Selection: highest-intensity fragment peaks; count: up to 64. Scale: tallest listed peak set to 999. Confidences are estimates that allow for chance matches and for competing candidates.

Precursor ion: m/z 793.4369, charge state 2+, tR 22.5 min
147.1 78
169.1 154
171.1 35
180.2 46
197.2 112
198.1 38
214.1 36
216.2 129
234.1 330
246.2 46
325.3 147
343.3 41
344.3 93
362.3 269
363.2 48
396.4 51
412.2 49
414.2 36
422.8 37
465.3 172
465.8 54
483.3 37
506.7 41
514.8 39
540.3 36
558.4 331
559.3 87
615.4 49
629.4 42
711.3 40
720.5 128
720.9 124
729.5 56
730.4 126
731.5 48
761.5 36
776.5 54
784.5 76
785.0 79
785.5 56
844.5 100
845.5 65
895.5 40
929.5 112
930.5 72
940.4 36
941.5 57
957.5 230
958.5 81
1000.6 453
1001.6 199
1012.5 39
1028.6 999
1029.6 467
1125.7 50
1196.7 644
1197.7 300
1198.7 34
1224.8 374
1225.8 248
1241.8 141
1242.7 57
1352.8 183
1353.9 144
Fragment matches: b10 = 1028.6; a12 = 1196.7; b10 13C = 1029.6; a10 = 1000.6; b12 = 1224.8; y5 = 558.4; y2 = 234.1; y3 = 362.3; b12 13C = 1225.8; b9 = 957.5; b13 = 1352.8; b13 13C = 1353.9; y2-H2O = 216.2; b14++ = 720.5; b7 = 730.4; a9 = 929.5; b8 = 844.5; y3-H2O = 344.3; y5 13C = 559.3; b9 13C = 958.5; y1 = 147.1; precursor-H2O++ = 784.5; b8 13C = 845.5; b11 = 1125.7; b6 = 615.4; b7 13C = 731.5; y3 13C = 363.2; y6 = 629.4; b10++ = 514.8; b8++ = 422.8; y5-H2O = 540.3; b3-H2O = 214.1; b9-NH3 = 940.4
Leading candidate: SGSNLRDNLAPVKSK
Estimated probability: 99%
Also possible: none
Modifications: none | Molecular formula: C66H116N22O23 | Theoretical neutral mass: 1584.8584 Da | Matched intensity: 72% | Bond coverage: 9 of 14 | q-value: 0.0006 | Observed mass: 1584.859 Da | Residues whose order the peaks leave open: S1-R6

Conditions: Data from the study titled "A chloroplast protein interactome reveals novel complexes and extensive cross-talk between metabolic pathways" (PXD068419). Derived from Chlamydomonas reinhardtii. Conditions of this sample: material: cells; genotype: expressing Venus-3xFLAG-tagged chloroplast protein; treatment: anti-FLAG affinity purification; medium: TP medium, air bubbling, 150 umol photons m-2 s-1 light; extract: FLAG pull-down eluate, in-gel tryptic digest. Proteins were digested with trypsin. The peptides were measured on Orbitrap Fusion Lumos. The fragment scans are low resolution (about ±0.5 m/z).